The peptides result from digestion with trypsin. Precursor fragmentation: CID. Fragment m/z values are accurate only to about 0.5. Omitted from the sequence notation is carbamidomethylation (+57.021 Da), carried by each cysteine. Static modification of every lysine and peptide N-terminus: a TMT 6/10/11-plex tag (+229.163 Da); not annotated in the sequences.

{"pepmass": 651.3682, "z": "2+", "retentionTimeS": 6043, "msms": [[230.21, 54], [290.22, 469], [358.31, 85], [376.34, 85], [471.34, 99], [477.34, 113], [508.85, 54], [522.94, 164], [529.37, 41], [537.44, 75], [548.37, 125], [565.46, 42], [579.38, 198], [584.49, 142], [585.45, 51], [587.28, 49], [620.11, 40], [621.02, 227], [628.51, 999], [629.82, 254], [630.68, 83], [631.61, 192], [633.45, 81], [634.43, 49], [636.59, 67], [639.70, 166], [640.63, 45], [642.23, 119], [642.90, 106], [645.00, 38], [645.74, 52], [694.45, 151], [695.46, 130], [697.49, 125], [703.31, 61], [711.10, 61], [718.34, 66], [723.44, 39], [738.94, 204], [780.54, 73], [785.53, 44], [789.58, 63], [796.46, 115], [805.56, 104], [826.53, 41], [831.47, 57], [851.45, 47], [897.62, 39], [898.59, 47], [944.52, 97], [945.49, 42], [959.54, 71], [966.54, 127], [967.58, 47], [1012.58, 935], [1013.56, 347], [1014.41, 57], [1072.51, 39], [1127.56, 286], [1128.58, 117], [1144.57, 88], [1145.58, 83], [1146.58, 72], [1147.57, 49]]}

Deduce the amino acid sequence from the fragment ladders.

The neutral mass calculated from the precursor m/z 651.3682 and charge 2+ is 1300.722 Da.

Reading from the C-terminal end, the y series starts at water plus a proton (19.018):
y2 290.22: +271.20 = a gap (could be D + R, in either order)
y? 718.34: +428.12 = a gap (could be A + K(+229.16), in either order)
y? 831.47: +113.13 = L/I
y? 944.52: +113.05 = L/I
Subtract the last y ion from the whole peptide (MH+): 357.21 = Q with the terminal +229.16

b series, N-terminal end first, starting from the mass of a proton (1.007):
b1 358.31: +357.30 = Q with the terminal +229.16
b2 471.34: +113.03 = L/I
b3 584.49: +113.15 = L/I
b4 697.49: +113.00 = L/I
b5 826.53: +129.04 = maybe E
b6 897.62: +71.09 = A
b7 1012.58: +114.96 = D
b8 1127.56: +114.98 = D
What is left from the last b ion to MH+ less water: 156.16 = R

Together the steps give QLLL[129.04 Da]ADDR, with each open stretch written as its mass. Mass does not tell L from I, so L stands for either.

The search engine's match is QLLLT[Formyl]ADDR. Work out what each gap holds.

Gap 129.04 -> T[Formyl] (129.043)
Calculated mass 1300.719 Da; observed 1300.722 Da.

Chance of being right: 0.85
Peaks accounted for: 290.22 y2; 358.31 b1; 471.34 b2; 584.49 b3; 585.45 b3+i; 587.28 y5-H2O; 642.23 prec-H2O(2+); 697.49 b4; 718.34 y6; 826.53 b5; 831.47 y7; 897.62 b6; 944.52 y8; 945.49 y8+i; 1012.58 b7; 1013.56 b7+i; 1127.56 b8; 1128.58 b8+i